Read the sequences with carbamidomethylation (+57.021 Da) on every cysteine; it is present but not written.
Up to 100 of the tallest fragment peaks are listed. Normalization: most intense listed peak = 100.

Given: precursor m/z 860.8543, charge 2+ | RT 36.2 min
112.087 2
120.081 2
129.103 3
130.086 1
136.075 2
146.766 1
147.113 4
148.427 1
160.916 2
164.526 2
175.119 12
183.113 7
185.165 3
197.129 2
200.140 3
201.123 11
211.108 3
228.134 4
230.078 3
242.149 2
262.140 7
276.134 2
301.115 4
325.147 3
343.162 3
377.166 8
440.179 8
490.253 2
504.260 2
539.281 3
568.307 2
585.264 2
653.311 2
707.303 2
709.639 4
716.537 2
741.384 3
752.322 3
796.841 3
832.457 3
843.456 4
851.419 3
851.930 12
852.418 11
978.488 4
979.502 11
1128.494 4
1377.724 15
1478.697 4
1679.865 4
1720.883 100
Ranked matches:
  EVNDAYDNM[Oxidation]YIDDK [probable, 90%]
Modifications: oxidation on M9
Share of listed intensity explained: 20%
Cleavages seen: 6 of 13
Precursor neutral mass: 1719.694 Da
Order taken from the database: E1-N3, D4-M9
Peak assignments: [(201.123, "a2+"), (440.179, "b4-H2O+"), (377.166, "y3+"), (262.140, "y2+"), (1128.494, "y9-CH4SO+"), (147.113, "y1+"), (343.162, "b3+"), (129.103, "y1-H2O+"), (211.108, "b2-H2O+"), (325.147, "b3-H2O+"), (490.253, "y4+"), (653.311, "y5+"), (136.075, "Imm-Y"), (130.086, "y1-NH3+")]

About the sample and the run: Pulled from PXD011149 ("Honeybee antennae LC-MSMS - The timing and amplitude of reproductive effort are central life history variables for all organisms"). Biological source: Apis mellifera. Cleavage enzyme: trypsin. Analysis was carried out on Q Exactive.